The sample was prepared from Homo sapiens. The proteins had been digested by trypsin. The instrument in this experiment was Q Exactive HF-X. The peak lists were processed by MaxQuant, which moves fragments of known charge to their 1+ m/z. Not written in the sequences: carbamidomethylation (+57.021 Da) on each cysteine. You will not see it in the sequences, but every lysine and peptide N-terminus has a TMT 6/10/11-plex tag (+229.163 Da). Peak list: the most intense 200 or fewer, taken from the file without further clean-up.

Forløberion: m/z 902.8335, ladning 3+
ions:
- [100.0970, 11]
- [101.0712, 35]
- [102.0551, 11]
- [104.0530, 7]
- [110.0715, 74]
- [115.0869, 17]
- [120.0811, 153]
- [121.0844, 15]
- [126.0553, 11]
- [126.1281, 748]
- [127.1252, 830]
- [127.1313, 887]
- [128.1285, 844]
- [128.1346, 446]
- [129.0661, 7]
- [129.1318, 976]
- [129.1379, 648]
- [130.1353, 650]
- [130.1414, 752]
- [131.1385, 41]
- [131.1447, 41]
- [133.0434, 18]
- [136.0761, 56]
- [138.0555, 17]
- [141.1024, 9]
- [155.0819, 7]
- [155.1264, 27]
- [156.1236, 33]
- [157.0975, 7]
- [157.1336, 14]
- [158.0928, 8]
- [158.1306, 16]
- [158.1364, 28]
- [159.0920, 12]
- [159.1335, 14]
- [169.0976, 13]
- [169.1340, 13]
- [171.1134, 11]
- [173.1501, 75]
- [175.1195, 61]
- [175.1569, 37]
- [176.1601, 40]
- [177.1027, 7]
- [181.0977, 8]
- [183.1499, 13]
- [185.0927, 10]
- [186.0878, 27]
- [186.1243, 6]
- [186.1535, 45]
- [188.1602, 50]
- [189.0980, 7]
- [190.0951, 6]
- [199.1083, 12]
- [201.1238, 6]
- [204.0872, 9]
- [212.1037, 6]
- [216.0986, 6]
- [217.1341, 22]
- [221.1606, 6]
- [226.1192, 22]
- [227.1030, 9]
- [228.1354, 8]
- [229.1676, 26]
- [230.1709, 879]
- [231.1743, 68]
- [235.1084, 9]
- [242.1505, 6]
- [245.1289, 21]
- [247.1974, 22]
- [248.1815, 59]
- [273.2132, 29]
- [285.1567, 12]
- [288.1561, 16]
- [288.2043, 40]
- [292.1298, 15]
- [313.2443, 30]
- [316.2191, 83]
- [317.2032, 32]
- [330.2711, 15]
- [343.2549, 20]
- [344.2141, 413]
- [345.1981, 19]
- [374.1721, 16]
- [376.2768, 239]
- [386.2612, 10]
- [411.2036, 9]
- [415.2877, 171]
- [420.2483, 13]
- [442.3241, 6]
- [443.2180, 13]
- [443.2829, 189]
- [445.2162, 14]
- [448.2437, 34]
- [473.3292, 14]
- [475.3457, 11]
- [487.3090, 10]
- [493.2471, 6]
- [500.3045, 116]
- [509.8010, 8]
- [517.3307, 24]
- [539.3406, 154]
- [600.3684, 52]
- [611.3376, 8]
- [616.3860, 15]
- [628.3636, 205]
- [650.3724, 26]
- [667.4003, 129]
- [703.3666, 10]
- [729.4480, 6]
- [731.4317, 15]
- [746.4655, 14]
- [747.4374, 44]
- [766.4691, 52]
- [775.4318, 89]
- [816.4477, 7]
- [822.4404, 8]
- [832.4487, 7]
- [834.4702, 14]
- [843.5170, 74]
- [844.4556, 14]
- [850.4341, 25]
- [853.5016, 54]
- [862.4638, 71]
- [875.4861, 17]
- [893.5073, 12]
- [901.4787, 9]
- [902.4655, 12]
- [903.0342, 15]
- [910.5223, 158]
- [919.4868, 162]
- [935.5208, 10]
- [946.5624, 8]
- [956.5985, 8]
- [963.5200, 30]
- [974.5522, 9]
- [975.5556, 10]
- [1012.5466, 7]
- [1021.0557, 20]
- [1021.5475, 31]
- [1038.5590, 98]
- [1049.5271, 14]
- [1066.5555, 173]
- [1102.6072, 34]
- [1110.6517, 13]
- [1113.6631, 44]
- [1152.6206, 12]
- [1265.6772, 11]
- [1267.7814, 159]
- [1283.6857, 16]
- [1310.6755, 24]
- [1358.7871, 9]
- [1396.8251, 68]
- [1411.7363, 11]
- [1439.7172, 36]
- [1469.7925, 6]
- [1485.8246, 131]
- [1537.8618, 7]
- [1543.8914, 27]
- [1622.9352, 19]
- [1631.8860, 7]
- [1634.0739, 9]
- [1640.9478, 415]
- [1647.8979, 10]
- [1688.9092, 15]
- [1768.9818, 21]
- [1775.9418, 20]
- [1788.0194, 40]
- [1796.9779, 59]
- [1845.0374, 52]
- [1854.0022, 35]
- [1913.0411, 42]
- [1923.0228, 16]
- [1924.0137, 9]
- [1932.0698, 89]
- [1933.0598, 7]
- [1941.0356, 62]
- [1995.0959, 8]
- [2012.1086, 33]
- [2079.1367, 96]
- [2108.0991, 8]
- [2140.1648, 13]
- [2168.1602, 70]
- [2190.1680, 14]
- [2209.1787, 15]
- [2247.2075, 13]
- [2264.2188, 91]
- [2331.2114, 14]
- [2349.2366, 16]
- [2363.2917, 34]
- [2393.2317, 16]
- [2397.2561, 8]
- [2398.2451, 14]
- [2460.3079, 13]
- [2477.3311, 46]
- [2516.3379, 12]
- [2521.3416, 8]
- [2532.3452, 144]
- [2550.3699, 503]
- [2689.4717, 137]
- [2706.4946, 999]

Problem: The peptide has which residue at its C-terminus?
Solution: That is lysine (K).

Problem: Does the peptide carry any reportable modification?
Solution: None to report.

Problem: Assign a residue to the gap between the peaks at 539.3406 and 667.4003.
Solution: Here the gap is 128.0597, a match for glutamine (Q) with its residue mass of 128.0586.

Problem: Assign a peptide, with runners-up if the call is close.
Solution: NVGQFSGFPFEKGSVQYK
Certainty: 99%

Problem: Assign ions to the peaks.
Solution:
- 2706.4946: parent+
- 129.1318: reporter ion
- 127.1313: reporter ion
- 230.1709: cleaved tag
- 128.1285: reporter ion
- 127.1252: reporter ion
- 130.1414: reporter ion
- 126.1281: reporter ion
- 130.1353: reporter ion
- 129.1379: reporter ion
- 128.1346: reporter ion
- 1640.9478: y10+
- 344.2141: b1+
- 376.2768: y1+
- 628.3636: b4+
- 443.2829: b2+
- 1066.5555: b8+
- 415.2877: a2+
- 919.4868: b7+
- 1267.7814: y7+
- 910.5223: y6+
- 539.3406: y2+
- 120.0811: immonium F
- 667.4003: y3+
- 500.3045: b3+
- 1038.5590: a8+
- 2079.1367: y14+
- 2264.2188: y16+
- 1932.0698: y13+
- 775.4318: b5+
- 316.2191: a1+
- 862.4638: b6+
- 2168.1602: b16+
- 231.1743: cleaved tag isotope
- 1396.8251: y8+
- 1941.0356: b14+
- 1796.9779: b12+
- 136.0761: immonium Y
- 853.5016: y5+
- 600.3684: a4+
- 766.4691: y4+
- 1845.0374: y12+
- 747.4374: a5+
- 1913.0411: a14+
- 131.1447: reporter ion
- 131.1385: reporter ion
- 1788.0194: y11+
- 1439.7172: b11+
- 101.0712: immonium Q
- 1854.0022: b13+
- 2363.2917: y17+
- 186.0878: internal-GQ
- 1543.8914: y9+
- 650.3724: y3-NH3+
- 1310.6755: b10+
- 217.1341: internal-FP-CO
- 245.1289: internal-FP
- 1768.9818: a12+
- 1622.9352: y10-H2O+
- 875.4861: internal-PFEKGS
- 1923.0228: b14-H2O+
- 374.1721: internal-PFE
- 731.4317: internal-PFEK
- 292.1298: internal-QY
- 121.0844: immonium F isotope
- 844.4556: b6-H2O+
- 2331.2114: b17+
- 834.4702: a6+
- 2190.1680: y15-NH3+
- 1049.5271: b8-NH3+
- 2140.1648: a16+
- 2247.2075: y16-NH3+
- 285.1567: internal-VGQ
- 102.0551: immonium E
- 487.3090: internal-EK
- 235.1084: internal-FS
- 1924.0137: b14-H2O+ isotope
- 228.1354: internal-VQ
- 611.3376: b4-NH3+
- 158.0928: internal-GQ-CO
- 157.0975: internal-VG
- 1933.0598: y13+ isotope

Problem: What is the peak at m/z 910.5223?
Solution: That peak, m/z 910.5223, is y6+: the last 6 residues (GSVQYK), charge 1+.